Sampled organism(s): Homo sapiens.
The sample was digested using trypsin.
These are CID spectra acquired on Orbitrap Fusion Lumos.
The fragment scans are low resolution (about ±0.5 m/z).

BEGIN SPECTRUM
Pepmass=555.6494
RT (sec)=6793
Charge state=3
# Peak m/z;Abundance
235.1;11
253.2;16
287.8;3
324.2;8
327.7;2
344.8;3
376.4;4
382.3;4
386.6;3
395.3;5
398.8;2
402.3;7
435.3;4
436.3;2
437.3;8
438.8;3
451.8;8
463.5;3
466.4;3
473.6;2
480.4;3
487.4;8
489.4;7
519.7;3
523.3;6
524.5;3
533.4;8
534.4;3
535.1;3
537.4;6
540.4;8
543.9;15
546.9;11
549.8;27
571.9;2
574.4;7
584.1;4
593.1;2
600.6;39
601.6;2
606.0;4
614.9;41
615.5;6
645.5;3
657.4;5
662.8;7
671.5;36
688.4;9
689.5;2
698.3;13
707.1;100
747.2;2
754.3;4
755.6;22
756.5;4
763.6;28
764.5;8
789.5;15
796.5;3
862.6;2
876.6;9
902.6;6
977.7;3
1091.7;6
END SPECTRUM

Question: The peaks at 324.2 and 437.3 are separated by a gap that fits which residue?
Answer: The match is leucine or isoleucine (L/I): gap 113.1, residue mass 113.1.

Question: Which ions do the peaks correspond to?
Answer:
- 707.1: b11++
- 614.9: b9++
- 600.6: b4
- 671.5: b10++
- 763.6: b5
- 549.8: prec-H2O+++
- 755.6: b12++
- 253.2: y2
- 789.5: y7
- 698.3: b11-H2O++ or b11-NH3++
- 235.1: y2-H2O
- 688.4: y6
- 876.6: b6
- 324.2: y3
- 533.4: y9++
- 451.8: y8++
- 437.3: y4
- 487.4: b3
- 764.5: b5 13C
- 574.4: y5
- 489.4: b7++
- 1091.7: b8
- 902.6: y8
- 395.3: y7++
- 438.8: b6++
- 977.7: b7
- 344.8: y6++
- 287.8: y5++
- 689.5: y6 13C
- 601.6: b4 13C

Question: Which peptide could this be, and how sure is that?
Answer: [+229.1629]-SGLIYLTNHIAPH - 0.99

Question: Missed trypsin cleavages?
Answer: The peptide contains none.

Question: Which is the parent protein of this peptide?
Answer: DNA-binding protein Ikaros (IKZF1, Q13422), residues 409 to 421.